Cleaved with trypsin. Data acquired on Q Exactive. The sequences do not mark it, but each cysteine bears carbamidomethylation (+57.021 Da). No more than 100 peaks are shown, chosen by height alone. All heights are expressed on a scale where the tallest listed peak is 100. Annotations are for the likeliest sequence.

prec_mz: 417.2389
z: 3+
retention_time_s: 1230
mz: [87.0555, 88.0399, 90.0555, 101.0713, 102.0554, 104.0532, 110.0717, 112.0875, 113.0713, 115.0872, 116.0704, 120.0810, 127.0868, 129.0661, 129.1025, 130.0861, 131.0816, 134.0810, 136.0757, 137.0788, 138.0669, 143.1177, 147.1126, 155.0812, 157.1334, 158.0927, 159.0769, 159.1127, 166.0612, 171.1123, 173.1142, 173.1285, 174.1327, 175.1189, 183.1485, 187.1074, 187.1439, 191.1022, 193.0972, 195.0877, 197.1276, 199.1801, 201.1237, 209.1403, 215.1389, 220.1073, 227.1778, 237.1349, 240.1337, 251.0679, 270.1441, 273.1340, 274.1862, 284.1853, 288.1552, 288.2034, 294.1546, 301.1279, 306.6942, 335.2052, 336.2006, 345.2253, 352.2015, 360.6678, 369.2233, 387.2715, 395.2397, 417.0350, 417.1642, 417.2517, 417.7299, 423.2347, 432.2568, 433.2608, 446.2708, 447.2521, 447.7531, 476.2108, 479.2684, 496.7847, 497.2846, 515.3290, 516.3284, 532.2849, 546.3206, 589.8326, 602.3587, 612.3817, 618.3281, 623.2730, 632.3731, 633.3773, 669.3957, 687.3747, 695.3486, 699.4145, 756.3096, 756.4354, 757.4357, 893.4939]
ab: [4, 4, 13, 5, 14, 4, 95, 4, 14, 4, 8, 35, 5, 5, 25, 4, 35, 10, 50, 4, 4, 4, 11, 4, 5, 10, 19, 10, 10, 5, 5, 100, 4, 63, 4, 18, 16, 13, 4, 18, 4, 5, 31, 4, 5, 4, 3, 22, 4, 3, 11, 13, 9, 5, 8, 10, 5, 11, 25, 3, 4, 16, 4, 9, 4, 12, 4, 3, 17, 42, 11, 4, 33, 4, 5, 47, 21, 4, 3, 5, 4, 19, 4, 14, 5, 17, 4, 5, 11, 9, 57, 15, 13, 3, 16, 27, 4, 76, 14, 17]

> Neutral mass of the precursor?
That works out to 1248.695 Da: (m/z − 1.00728) × 3.

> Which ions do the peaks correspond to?
110.0717 = imm. H, 112.0875 = imm. R-NH3, 131.0816 = a_2, 158.0927 = y_1-NH3, 159.0769 = b_2, 173.1142 = y_3++, 175.1189 = y_1, 240.1337 = b_3-H2O, 274.1862 = y_2, 294.1546 = int VHG, 336.2006 = int VVH, 345.2253 = y_3, 423.2347 = int SVVH, 447.2521 = y_9++, 447.7531 = y_9++ isotope, 496.7847 = y_10++, 497.2846 = y_10++ isotope, 515.3290 = y_5, 516.3284 = y_5 isotope, 546.3206 = y_11++, 589.8326 = y_12++, 602.3587 = y_6, 699.4145 = y_7, 756.4354 = y_8, 757.4357 = y_8 isotope, 893.4939 = y_9

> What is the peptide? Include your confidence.
ASVVHGPSGLAVR
Certainty: very high